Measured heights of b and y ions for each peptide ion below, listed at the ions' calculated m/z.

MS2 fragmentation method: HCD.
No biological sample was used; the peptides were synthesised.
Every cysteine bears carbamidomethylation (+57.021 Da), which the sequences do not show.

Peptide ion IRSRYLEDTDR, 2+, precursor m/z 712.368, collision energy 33
175.119, 100 (y(1))
391.194, 36 (y(3))
1249.617, 34 (b(10))
1033.542, 24 (b(8))
625.312, 20 (b(10)^2)
506.221, 10 (y(4))
517.275, 10 (b(8)^2)
918.516, 8 (b(7))
270.192, 4 (b(2))
911.411, 4 (y(7))

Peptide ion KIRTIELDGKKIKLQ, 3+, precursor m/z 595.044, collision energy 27
407.779, 100 (y(7)^2)
147.076, 78 (y(1))
969.573, 45 (b(8))
819.027, 35 (b(14)^2)
629.434, 30 (y(5))
521.835, 26 (y(9)^2)
577.848, 25 (b(10)^2)
260.160, 20 (y(2))
641.896, 19 (b(11)^2)
741.462, 19 (b(6))
762.485, 15 (b(13)^2)
485.290, 13 (b(8)^2)
501.340, 13 (y(4))
698.438, 11 (b(12)^2)
388.255, 9 (y(3))
465.293, 7 (y(8)^2)
371.235, 6 (b(6)^2)
427.777, 6 (b(7)^2)
814.551, 6 (y(7))
315.221, 5 (y(5)^2)
929.578, 5 (y(8))
379.268, 4 (y(6)^2)
854.546, 4 (b(7))
1026.594, 4 (b(9))
242.186, 3 (b(2))
513.801, 3 (b(9)^2)
828.014, 3 (y(14)^2)
1154.689, 3 (b(10))

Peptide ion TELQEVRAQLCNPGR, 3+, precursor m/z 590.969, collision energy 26
770.904, 100 (y(13)^2)
714.362, 59 (y(12)^2)
650.333, 36 (y(11)^2)
231.098, 33 (b(2))
585.812, 16 (y(10)^2)
536.277, 8 (y(9)^2)
344.182, 5 (b(3))
835.426, 5 (y(14)^2)
603.267, 4 (y(5))
716.351, 3 (y(6))
329.193, 2 (y(3))
443.236, 2 (y(4))
472.240, 2 (b(4))
528.278, 1 (b(9)^2)
601.283, 1 (b(5))

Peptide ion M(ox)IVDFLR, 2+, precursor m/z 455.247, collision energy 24
649.367, 100 (y(5))
550.298, 37 (y(4))
435.271, 32 (y(3))
261.127, 26 (b(2))
175.119, 14 (y(1))
360.195, 13 (b(3))
762.451, 11 (y(6))
288.203, 8 (y(2))
475.222, 4 (b(4))
325.187, 2 (y(5)^2)
622.291, 1 (b(5))

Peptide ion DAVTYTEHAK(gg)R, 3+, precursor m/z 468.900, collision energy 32
560.281, 100 (y(8)^2)
509.757, 59 (y(7)^2)
855.443, 57 (y(6))
625.353, 49 (y(4))
187.071, 47 (b(2))
428.225, 44 (y(6)^2)
488.294, 36 (y(3))
609.815, 31 (y(9)^2)
754.395, 31 (y(5))
313.180, 20 (y(4)^2)
1018.506, 15 (y(7))
417.257, 11 (y(2))
175.119, 10 (y(1))
377.701, 7 (y(5)^2)
286.140, 6 (b(3))
1119.554, 3 (y(8))
387.187, 2 (b(4))
645.333, 2 (y(10)^2)

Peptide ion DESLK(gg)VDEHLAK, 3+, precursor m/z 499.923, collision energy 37
712.362, 100 (y(6))
811.431, 51 (y(7))
245.077, 38 (b(2))
147.113, 27 (y(1))
218.150, 26 (y(2))
468.293, 17 (y(4))
597.336, 16 (y(5))
1053.569, 16 (y(8))
356.685, 15 (y(6)^2)
527.288, 15 (y(8)^2)
331.234, 14 (y(3))
332.109, 13 (b(3))
406.219, 6 (y(7)^2)
627.346, 6 (y(10)^2)
583.830, 5 (y(9)^2)
234.650, 4 (y(4)^2)
299.171, 4 (y(5)^2)

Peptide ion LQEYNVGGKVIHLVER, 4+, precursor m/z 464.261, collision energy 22
538.298, 100 (y(14)^3)
554.335, 37 (y(10)^2)
580.985, 32 (y(15)^3)
242.150, 24 (b(2))
517.628, 14 (b(14)^3)
660.891, 13 (y(12)^2)
495.284, 12 (y(13)^3)
603.870, 12 (y(11)^2)
516.314, 8 (y(4))
403.230, 6 (y(3))
648.299, 6 (b(5))
369.893, 4 (y(10)^3)
371.193, 4 (b(3))
440.930, 4 (y(12)^3)
525.825, 4 (y(9)^2)
742.423, 4 (y(13)^2)
327.190, 3 (y(5)^2)
433.266, 3 (y(7)^2)
653.373, 3 (y(5))
669.862, 3 (b(12)^2)
304.162, 2 (y(2))
402.915, 2 (y(11)^3)
534.256, 2 (b(4))
175.119, 1 (y(1))
258.661, 1 (y(4)^2)
446.910, 1 (b(12)^3)

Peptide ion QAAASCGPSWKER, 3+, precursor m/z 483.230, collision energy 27
553.756, 100 (y(9)^2)
589.275, 55 (y(10)^2)
624.793, 52 (y(11)^2)
510.240, 34 (y(8)^2)
430.225, 25 (y(7)^2)
859.442, 15 (y(7))
401.714, 12 (y(6)^2)
802.421, 12 (y(6))
175.119, 8 (y(1))
660.312, 8 (y(12)^2)
705.368, 8 (y(5))
200.103, 7 (b(2))
304.162, 6 (y(2))
618.336, 6 (y(4))
432.257, 5 (y(3))
309.672, 2 (y(4)^2)
1019.473, 2 (y(8))

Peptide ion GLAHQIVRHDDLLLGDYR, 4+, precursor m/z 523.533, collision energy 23
678.363, 100 (b(12)^2)
734.905, 86 (b(13)^2)
510.231, 64 (y(4))
623.315, 50 (y(5))
621.821, 28 (b(11)^2)
338.182, 21 (y(2))
312.161, 19 (y(5)^2)
490.272, 12 (b(13)^3)
452.577, 11 (b(12)^3)
414.883, 10 (b(11)^3)
736.399, 10 (y(6))
453.209, 4 (y(3))
368.703, 3 (y(6)^2)
527.967, 3 (b(14)^3)
585.316, 3 (b(16)^3)
641.006, 3 (y(16)^3)
255.619, 2 (y(4)^2)
791.447, 2 (b(14)^2)
171.113, 1 (b(2))
546.974, 1 (b(15)^3)
564.307, 1 (b(10)^2)

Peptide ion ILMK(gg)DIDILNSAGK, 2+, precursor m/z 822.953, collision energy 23
709.869, 100 (y(12)^2)
1045.552, 36 (y(10))
766.411, 28 (y(13)^2)
644.349, 21 (y(11)^2)
817.441, 19 (y(8))
1287.690, 15 (y(11))
227.175, 14 (b(2))
600.354, 14 (b(4))
589.330, 13 (y(6))
828.465, 13 (b(6))
476.246, 12 (y(5))
930.525, 11 (y(9))
702.414, 10 (y(7))
1418.731, 10 (y(12))
1056.576, 9 (b(8))
943.492, 8 (b(7))
715.381, 7 (b(5))
1169.660, 7 (b(9))
204.134, 6 (y(2))
362.203, 5 (y(4))
1283.703, 4 (b(10))
147.113, 3 (y(1))
358.216, 3 (b(3))
1441.772, 3 (b(12))
275.171, 2 (y(3))
1498.793, 2 (b(13))